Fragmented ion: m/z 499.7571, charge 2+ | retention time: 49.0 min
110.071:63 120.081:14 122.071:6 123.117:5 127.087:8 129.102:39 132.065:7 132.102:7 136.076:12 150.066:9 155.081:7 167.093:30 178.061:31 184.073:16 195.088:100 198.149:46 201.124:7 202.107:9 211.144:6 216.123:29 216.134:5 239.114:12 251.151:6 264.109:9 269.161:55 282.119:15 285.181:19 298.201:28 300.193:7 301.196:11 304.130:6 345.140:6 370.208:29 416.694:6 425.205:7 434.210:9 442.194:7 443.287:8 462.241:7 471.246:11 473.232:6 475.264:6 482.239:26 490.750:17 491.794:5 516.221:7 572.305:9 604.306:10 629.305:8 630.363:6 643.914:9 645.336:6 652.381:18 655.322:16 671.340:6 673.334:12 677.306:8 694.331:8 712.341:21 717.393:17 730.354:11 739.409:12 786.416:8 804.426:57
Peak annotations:
imm(H)	110.07
imm(F)	120.08
y1	132.10
a2	167.09
b2	195.09
internal TH	239.11
y2-H2O	251.15
b3-H2O	264.11
y2	269.16
b3	282.12
y3	370.21
b8-H2O++	425.21
b8++	434.21
y8-H2O++	462.24
y8++	471.25
precursor-H2O++	490.75
b5	516.22
b6	629.31
y5	630.36
b7-H2O	712.34
y6	717.39
b7	730.35
y7-H2O	786.42
y7	804.43
Suggested sequence: GHSSFITHL, confident, 99%
Intensity explained: 51%; Cleavages seen: 8 of 8

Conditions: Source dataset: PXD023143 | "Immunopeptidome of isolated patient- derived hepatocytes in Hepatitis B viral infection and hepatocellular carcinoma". Taxon: Homo sapiens. The sample: extract: HLA-I bound peptides (immunoprecipitation). Data were acquired on peptides that had not been treated with a protease. Instrument: Orbitrap Fusion Lumos, HCD.